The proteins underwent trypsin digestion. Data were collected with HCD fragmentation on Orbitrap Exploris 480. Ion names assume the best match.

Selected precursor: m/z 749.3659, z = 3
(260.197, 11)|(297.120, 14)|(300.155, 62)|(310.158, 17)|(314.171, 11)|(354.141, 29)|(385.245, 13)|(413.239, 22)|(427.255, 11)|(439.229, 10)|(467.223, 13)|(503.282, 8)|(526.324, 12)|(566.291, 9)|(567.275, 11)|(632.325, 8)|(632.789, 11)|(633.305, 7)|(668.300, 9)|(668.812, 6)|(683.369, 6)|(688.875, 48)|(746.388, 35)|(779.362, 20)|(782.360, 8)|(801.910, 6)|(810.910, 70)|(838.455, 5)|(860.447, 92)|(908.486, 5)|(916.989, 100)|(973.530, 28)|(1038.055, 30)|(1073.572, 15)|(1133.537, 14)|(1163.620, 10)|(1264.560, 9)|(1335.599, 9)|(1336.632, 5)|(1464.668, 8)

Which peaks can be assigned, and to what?
260.197: y2, 503.282: y4, 632.325: y5, 779.362: y6, 1133.537: y7, 567.275: y7^2, 1264.560: y8, 632.789: y8^2, 1335.599: y9, 668.300: y9^2, 1464.668: y10, 782.360: y11^2, 683.369: b7, 297.120: b3-H2O, 354.141: b4-H2O, 467.223: b5-H2O, 566.291: b6-H2O, 300.155: int(VEA), 427.255: int(VVVE)

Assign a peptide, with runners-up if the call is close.
EGQGLVVVEAMK[+226.0776]M[+15.9949]ENELK, fairly high

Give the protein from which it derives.
Acetyl-CoA carboxylase biotin carboxyl carrier protein subunit (BHS09_05700, A0AAE6FWP3), residues 124 to 141.